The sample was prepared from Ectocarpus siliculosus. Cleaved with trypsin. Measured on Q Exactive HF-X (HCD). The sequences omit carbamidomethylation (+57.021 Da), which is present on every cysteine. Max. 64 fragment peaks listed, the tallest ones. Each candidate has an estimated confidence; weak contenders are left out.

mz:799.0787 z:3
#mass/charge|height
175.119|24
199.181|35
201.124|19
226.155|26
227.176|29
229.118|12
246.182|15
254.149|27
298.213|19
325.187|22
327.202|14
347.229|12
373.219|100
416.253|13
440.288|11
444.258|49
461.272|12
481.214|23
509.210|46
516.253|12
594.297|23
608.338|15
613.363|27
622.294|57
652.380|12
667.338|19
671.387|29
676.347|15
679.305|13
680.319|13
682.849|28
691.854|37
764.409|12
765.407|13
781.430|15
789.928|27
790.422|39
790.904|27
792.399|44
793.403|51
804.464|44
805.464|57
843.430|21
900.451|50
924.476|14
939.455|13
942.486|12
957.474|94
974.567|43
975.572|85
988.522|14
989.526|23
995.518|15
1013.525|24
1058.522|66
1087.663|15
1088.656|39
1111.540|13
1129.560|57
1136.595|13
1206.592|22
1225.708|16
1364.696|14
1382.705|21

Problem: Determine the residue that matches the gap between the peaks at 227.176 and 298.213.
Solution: gap=71.037; residue=alanine (A); residue mass=71.037

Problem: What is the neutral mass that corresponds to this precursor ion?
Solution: From (m/z − 1.00728) × 3 we get 2394.214 Da.

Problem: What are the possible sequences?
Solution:
1) LIAAATEAGSGAPGVATGGGDNLAPTR - confident

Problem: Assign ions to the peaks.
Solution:
y1: 175.119
a2: 199.181
b2: 227.176
internal PGV: 254.149
b3: 298.213
internal APGV: 325.187
internal IAAA: 327.202
y3: 373.219
b5: 440.288
y4: 444.258
y6: 671.387
y15-H2O^2: 682.849
y15^2: 691.854
p-NH3^3: 793.403
y8: 843.430
y9: 900.451
b11-H2O: 924.476
y10-H2O: 939.455
b11: 942.486
y10: 957.474
b12-H2O: 995.518
b12: 1013.525
y11: 1058.522
y12-H2O: 1111.540
y12: 1129.560
y15-H2O: 1364.696
y15: 1382.705

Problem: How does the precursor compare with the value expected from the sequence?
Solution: Referenced to the computed m/z of 799.0786, the error is +0.1 ppm.